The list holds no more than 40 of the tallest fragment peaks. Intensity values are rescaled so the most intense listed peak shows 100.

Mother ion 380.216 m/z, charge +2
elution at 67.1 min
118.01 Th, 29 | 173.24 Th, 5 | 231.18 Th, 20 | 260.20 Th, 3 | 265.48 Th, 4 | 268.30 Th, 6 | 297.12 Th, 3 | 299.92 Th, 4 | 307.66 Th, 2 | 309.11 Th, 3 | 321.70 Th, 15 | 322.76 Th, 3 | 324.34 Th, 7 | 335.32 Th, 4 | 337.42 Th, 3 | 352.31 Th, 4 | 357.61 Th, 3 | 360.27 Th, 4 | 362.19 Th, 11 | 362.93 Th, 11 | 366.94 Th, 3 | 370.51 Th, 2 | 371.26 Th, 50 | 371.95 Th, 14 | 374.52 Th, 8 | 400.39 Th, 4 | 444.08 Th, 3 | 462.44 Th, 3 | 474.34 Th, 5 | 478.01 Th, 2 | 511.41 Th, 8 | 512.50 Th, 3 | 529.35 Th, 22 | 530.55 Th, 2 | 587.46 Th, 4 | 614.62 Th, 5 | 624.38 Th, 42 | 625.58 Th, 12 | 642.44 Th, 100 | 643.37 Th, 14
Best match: ATINELV 0.99
Modified residues: none; Monoisotopic mass: 758.4174 Da; Bond coverage: 5 of 6; Cleavage: one end was not made by the enzyme; Order not fixed by the main ion series: A1-T2
Matched peaks:
642.44	b6
371.26	precursor-H2O++
624.38	b6-H2O
118.01	y1
529.35	b5
231.18	y2
643.37	b6 isotope
511.41	b5-H2O
268.30	b3-H2O
474.34	y4
173.24	b2
587.46	y5
360.27	y3
400.39	b4
512.50	b5-H2O isotope
530.55	b5 isotope

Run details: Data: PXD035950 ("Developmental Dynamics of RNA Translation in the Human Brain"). Sample species: Homo sapiens. The sample: material: neurons. Cleaved with trypsin. The instrument was LTQ Orbitrap Velos, and the fragmentation method was CID. MS2 resolution: low (0.5 m/z tolerance).